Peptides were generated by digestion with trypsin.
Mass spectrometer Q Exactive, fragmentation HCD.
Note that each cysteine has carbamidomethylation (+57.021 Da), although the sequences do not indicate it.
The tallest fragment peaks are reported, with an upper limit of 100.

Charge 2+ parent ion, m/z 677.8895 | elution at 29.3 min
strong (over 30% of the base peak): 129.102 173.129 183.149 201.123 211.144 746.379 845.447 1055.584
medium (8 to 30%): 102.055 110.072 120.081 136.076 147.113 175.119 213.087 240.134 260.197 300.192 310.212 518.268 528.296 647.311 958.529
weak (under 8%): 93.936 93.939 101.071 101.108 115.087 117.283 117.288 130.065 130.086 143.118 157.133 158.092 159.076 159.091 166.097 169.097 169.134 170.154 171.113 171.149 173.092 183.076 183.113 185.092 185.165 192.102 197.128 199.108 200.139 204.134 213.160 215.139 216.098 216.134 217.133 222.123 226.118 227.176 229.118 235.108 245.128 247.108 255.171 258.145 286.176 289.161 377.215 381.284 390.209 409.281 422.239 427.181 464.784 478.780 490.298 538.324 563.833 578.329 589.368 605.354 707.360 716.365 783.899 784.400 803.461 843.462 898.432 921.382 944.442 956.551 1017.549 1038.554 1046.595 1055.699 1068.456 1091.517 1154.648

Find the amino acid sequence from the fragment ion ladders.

Charge 2+ and m/z 677.8895 put the neutral mass of the precursor at 1353.764 Da.

y series, C-terminal end first, starting from the mass of water plus a proton (19.018):
y1 175.119: +156.101 = R
y2 289.161: +114.042 = N
y3 390.209: +101.048 = T
y4 518.268: +128.059 = Q
y5 647.311: +129.043 = E
y6 746.379: +99.068 = V
y7 845.447: +99.068 = V
y8 958.529: +113.082 = L/I
y9 1055.584: +97.055 = P
y10 1154.648: +99.064 = V
Intact peptide (MH+) less the final y ion: 200.12 = a gap consistent with L/I + S, or T + V

b series (read from the N-terminus; start 1.007, a proton):
b2 201.123: +200.116 = a gap consistent with L/I + S, or T + V
b3 300.192: +99.069 = V

Putting the steps together: [200.116]VPLVVEQTNR. This is not a full sequence. Read L as L or I.

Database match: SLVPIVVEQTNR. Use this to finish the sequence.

The gap of 200.116 is SL, calculated 200.116.
Its calculated mass is 1353.762 Da, and the precursor gives 1353.764.

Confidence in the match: secure
Peak identities: y1+ at 175.119, y2+ at 289.161, y3+ at 390.209, y4+ at 518.268, y5+ at 647.311, y6+ at 746.379, y7+ at 845.447, y8+ at 958.529, y9+ at 1055.584, y9++ at 528.296, y10+ at 1154.648, b2+ at 201.123, b3+ at 300.192, y1-NH3+ at 158.092, y9-NH3+ at 1038.554, b2-H2O+ at 183.113, a2+ at 173.129, VP-CO internal at 169.134, PI-CO internal at 183.149, LV-CO internal at 185.165, VP internal at 197.128, PI internal at 211.144, LV internal at 213.160, TN internal at 216.098, VE internal at 229.118, LVP internal at 310.212, VPIV internal at 409.281, PIVVE internal at 538.324, Imm-Q at 101.071, Imm-E at 102.055